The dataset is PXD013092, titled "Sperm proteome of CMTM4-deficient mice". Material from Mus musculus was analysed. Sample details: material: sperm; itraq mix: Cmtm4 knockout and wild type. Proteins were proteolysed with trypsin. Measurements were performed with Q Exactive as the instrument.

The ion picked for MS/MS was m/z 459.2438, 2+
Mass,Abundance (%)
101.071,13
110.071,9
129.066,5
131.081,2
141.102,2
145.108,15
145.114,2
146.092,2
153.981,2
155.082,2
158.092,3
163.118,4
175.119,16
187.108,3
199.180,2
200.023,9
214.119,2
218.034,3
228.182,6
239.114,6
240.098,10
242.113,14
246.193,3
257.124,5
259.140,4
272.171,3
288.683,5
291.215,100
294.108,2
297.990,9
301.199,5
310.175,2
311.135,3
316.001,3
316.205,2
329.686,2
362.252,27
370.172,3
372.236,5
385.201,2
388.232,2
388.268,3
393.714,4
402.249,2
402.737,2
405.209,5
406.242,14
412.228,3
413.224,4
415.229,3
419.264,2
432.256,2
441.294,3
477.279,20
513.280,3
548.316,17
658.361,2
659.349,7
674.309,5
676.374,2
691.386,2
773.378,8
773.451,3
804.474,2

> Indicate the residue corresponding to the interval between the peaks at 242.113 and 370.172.
Difference 128.059, in line with glutamine (Q) (residue mass 128.059).

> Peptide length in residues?
Peptide length = 7 residues.

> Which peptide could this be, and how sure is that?
(ac)-AQQAADK(itraq4)
Probability correct: 0.99
Close rivals: none

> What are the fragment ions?
immonium Q (101.071); tag ion (145.108); a2 (214.119); b2 (242.113); int QQ (257.124); y1 (291.215); y5-H2O++ (329.686); b3 (370.172); y2-H2O (388.232); y6-H2O++ (393.714); y2 (406.242); y3 (477.279); y4 (548.316); y5-H2O (658.361); y5-NH3 (659.349); y5 (676.374)

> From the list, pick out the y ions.
y1, y2, y3, y4 and y5.

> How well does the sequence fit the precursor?
The error is -0.6 ppm relative to the theoretical m/z of 459.2441.